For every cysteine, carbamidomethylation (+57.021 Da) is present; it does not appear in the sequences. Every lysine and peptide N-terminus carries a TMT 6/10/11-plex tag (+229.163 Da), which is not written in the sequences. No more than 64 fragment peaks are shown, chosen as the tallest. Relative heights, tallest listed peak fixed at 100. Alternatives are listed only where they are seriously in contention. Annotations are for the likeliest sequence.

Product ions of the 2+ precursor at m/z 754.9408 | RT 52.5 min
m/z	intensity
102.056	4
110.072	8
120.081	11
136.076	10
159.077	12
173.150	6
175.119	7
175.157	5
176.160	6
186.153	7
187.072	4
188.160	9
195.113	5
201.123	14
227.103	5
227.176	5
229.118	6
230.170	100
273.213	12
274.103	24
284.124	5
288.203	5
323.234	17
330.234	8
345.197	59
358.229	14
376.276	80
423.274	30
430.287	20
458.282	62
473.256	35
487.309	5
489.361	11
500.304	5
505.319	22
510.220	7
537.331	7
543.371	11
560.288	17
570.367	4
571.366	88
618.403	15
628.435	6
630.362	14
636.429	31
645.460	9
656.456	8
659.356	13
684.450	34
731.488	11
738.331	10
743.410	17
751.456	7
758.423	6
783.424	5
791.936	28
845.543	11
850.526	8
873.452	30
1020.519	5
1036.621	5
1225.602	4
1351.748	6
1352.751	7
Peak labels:
y1	376.276
y2	489.361
y3	636.429
y4	751.456
y5	850.526
y7	1036.621
b1	358.229
b2	473.256
b3	560.288
b4	659.356
b5	758.423
b6	873.452
b7	1020.519
a1	330.234
F immonium	120.081
whole tag	230.170
What it could be: {"QDSVVN[Deamidated]FLK": "99%"}
Monoisotopic mass: 1507.8652 Da; Mass error: +1.2 ppm; Explained intensity: 36%; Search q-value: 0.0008; Protein match: Carnitine O-acetyltransferase (Crat, P47934); Organism: Mus musculus

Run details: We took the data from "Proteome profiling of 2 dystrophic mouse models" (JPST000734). The biological source of the sample is Mus musculus. Sample conditions: strain: C57BL/6 background; material: tibialis anterior muscle; health: mixed: healthy and Duchenne muscular dystrophy models; multiplexed genotypes: wild type, mdx, mdx52 (3 mice each); fraction: IEF fraction 26. Proteolysis: trypsin. Fragmentation was carried out by HCD, with Q Exactive as the instrument.